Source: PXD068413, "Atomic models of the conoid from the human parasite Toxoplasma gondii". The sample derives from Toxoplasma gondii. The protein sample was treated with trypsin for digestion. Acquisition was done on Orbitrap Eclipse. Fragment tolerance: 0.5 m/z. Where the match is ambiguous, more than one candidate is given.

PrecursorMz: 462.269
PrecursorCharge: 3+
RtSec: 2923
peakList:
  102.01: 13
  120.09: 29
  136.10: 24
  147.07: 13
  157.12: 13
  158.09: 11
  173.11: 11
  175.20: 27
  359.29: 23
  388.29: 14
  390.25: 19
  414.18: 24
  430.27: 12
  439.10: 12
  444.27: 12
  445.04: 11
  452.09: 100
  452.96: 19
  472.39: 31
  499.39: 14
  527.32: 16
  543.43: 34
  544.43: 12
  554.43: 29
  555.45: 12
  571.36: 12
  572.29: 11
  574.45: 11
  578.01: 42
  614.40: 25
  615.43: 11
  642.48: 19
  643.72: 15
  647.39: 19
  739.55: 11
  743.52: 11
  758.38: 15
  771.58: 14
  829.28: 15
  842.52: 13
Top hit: ERLTAAEAAILAR
Confidence: 99%
Molecular formula: C59H105N19O19; Calculated monoisotopic mass: 1383.7834 Da; Matched intensity: 30%; Cleavages seen: 7 of 12; From protein: Uncharacterized protein (TGME49_228770, S8F1K1); Protein positions: 119-131; Organism: Toxoplasma gondii
Fragment annotation:
| m/z | ion |
|---|---|
| 543.43 | y5 |
| 472.39 | y4 |
| 175.20 | y1 |
| 614.40 | y6 |
| 359.29 | y3 |
| 642.48 | b6 |
| 771.58 | b7 |
| 842.52 | b8 |
| 544.43 | y5 M+1 |
| 571.36 | b5 |
| 743.52 | y7 |
| 615.43 | y6 M+1 |